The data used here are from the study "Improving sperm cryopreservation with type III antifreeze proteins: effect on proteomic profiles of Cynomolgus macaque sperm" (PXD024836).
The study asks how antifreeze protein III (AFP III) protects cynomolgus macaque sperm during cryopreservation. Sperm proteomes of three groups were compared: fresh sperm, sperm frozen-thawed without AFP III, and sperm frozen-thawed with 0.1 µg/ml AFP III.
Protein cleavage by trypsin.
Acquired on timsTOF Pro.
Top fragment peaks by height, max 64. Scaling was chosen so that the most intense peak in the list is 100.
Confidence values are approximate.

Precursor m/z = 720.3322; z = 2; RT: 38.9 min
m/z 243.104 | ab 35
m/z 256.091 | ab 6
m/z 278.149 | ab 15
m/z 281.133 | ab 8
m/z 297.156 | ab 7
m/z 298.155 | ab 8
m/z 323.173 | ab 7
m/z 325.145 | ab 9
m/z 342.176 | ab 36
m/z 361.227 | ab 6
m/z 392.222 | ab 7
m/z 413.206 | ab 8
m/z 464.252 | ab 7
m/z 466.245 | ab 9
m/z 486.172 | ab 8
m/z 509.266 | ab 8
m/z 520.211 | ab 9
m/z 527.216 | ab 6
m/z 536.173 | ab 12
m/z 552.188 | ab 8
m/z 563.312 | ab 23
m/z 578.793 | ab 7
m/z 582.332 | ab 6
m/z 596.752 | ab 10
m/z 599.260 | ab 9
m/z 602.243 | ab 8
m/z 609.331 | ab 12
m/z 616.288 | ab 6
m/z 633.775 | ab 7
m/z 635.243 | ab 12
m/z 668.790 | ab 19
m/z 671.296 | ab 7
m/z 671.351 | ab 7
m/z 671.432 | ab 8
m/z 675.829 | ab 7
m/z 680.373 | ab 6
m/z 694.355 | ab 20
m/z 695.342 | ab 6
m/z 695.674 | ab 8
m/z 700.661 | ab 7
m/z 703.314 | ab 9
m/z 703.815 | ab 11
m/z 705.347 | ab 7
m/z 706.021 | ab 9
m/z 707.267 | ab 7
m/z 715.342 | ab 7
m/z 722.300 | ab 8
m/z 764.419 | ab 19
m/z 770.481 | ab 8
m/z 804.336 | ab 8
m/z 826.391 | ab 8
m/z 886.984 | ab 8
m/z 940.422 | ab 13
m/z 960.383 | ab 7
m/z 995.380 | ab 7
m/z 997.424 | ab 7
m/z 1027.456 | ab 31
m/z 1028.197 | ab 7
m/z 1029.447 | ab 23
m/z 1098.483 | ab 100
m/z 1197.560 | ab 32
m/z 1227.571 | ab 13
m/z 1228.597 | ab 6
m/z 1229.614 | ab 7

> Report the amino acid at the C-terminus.
Lysine, written K.

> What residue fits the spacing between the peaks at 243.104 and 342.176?
A residue mass of 99.068, that of valine (V), matches the observed gap of 99.072.

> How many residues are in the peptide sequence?
It has 13 residues.

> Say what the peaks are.
278.149 is y2, 464.252 is y4, 563.312 is y5, 694.355 is y6, 413.206 is y7^2, 940.422 is y8, 1027.456 is y9, 1098.483 is y10, 1197.560 is y11, 243.104 is b2, 342.176 is b3, 325.145 is b3-NH3

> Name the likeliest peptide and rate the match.
#1 NQVASDMMVSVMK: very high